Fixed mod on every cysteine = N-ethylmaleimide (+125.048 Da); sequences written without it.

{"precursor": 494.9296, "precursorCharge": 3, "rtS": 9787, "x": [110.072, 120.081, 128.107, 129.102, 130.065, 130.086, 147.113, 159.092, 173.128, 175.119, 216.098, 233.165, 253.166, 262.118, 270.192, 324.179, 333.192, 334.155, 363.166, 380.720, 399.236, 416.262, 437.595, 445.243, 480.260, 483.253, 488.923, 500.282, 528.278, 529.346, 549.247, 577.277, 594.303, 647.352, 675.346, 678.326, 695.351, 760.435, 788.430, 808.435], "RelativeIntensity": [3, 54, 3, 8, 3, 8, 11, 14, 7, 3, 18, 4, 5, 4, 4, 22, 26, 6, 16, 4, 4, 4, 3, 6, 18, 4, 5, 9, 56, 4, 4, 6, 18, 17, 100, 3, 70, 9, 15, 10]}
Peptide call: IREEFITNFWK (confident, 99%)
Elemental formula: C71H103N17O18 | Error: +0.2 ppm | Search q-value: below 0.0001 | Source protein: Nuclear pore complex protein Nup133 (Nup133, Q9VCW3) | Location: 336-346 | Taxon: Drosophila melanogaster
Annotated peaks: 120.081 -> imm F, 129.102 -> y1-H2O+, 130.086 -> y1-NH3+, 147.113 -> y1+, 159.092 -> imm W, 216.098 -> internal TN, 253.166 -> b2-NH3+, 262.118 -> internal NF, 270.192 -> b2+, 333.192 -> y2+, 334.155 -> internal FW, 363.166 -> internal TNF, 399.236 -> b3+, 445.243 -> b7++, 480.260 -> y3+, 488.923 -> prec-H2O+++, 500.282 -> a4+, 528.278 -> b4+, 549.247 -> internal TNFW, 577.277 -> y4-NH3+, 594.303 -> y4+, 647.352 -> a5+, 675.346 -> b5+, 678.326 -> y5-NH3+, 695.351 -> y5+, 760.435 -> a6+, 788.430 -> b6+, 808.435 -> y6+

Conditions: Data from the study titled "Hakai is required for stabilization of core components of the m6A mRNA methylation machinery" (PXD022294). Sample: Drosophila melanogaster. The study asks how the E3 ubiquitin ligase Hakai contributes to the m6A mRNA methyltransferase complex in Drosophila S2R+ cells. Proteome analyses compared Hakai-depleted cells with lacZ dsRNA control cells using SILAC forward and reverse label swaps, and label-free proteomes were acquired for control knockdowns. Recorded for this sample: strain: S2R+; material: cells; genotype: control knockdown (lacZ dsRNA). Peptides were produced with trypsin as the protease. Data were collected with HCD fragmentation on Q Exactive Plus.